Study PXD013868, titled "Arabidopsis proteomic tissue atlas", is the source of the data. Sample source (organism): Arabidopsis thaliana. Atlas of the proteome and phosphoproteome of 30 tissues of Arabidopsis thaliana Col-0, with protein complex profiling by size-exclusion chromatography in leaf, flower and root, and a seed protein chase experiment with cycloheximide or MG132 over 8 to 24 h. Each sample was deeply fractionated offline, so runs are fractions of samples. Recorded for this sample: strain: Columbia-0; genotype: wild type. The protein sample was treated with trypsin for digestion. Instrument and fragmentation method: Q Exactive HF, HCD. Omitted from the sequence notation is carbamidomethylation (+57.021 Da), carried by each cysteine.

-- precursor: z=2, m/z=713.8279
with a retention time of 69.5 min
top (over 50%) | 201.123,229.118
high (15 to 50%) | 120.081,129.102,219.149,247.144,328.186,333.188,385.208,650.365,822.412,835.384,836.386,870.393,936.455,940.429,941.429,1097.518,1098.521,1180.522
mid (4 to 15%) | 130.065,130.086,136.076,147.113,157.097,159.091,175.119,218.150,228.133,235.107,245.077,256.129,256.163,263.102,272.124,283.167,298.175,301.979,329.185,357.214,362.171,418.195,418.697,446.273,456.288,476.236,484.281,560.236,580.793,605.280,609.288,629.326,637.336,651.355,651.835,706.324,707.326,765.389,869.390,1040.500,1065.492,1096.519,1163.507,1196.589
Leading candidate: VFDENGDGFISAR (90%)
Modifications: none
Error: -7.9 ppm
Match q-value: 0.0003
Protein match: Calcium-binding protein CML42 (CML42, Q9SVG9)
Protein positions: 127-139
Taxon: Arabidopsis thaliana
Precursor neutral mass: 1425.641 Da
Stretches of unproven order: V1-F2, G8-F9, S11-A12
Peak identities:
- y1, 175.12
- y3, 333.19
- y4, 446.27
- y6, 650.37
- y7, 765.39
- y8, 822.41
- y9, 936.46
- y10, 1065.49
- y11, 1180.52
- b2, 247.14
- b3, 362.17
- b11-H2O, 1163.51
- a2, 219.15
- F immonium, 120.08
Apparently also in the isolation window: DLVGVAYTEEEAK/2 at m/z 712.35, with y1 147.11, y2 218.15, b2 229.12, b3 328.19, b4 385.21, y4 476.24, y5 605.28, y6 706.32, y7 869.39, y8 940.43, y10 1096.52